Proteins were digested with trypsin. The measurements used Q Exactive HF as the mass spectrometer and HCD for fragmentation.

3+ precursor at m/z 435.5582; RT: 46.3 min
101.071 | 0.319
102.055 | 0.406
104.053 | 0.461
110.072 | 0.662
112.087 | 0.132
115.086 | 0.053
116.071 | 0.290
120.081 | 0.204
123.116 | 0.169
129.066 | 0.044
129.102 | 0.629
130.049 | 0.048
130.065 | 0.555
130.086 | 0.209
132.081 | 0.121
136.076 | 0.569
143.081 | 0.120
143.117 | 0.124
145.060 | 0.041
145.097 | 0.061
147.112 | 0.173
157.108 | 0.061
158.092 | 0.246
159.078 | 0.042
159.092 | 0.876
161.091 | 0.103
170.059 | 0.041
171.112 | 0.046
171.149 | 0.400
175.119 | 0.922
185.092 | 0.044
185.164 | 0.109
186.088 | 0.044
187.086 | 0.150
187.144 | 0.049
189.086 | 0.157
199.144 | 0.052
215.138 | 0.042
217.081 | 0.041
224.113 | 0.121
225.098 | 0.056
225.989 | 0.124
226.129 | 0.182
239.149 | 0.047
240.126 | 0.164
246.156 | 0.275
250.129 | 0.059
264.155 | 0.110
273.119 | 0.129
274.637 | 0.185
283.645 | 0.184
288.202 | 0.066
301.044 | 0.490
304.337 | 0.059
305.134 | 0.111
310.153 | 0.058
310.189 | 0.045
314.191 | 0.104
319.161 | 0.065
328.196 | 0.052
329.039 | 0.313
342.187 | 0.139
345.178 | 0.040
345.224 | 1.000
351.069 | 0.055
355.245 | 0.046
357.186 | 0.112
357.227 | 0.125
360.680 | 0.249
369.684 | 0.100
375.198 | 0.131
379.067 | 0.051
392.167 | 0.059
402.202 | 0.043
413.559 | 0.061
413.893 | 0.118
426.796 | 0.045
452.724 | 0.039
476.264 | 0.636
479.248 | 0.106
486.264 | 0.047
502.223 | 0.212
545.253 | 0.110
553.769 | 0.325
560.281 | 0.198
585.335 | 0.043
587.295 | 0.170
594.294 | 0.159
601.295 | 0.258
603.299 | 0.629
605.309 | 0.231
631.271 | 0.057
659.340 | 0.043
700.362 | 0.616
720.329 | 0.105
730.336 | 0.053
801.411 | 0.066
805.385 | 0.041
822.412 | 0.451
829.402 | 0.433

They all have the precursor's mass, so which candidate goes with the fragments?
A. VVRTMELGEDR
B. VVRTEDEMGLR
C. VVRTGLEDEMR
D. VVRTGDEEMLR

VVRTEDEMGLR, option B.

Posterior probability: 99%
Fragment assignments: y_1 = 175.119 | y_2 = 288.202 | y_3 = 345.224 | y_4 = 476.264 | y_5 = 605.309 | y_6 = 720.329 | y_9++ = 553.769 | y_10++ = 603.299 | b_2 = 199.144 | b_3 = 355.245 | b_5 = 585.335 | b_6 = 700.362 | b_7 = 829.402 | y_1-H2O = 157.108 | y_1-NH3 = 158.092 | y_3-NH3 = 328.196 | y_5-H2O = 587.295 | y_9-NH3++ = 545.253 | y_10-H2O++ = 594.294 | a_2 = 171.149 | a_7 = 801.411 | internal VRT = 357.227 | internal VRTE = 486.264 | internal RTED = 502.223 | Imm-E = 102.055 | Imm-M = 104.053 | Imm-R-NH3 = 112.087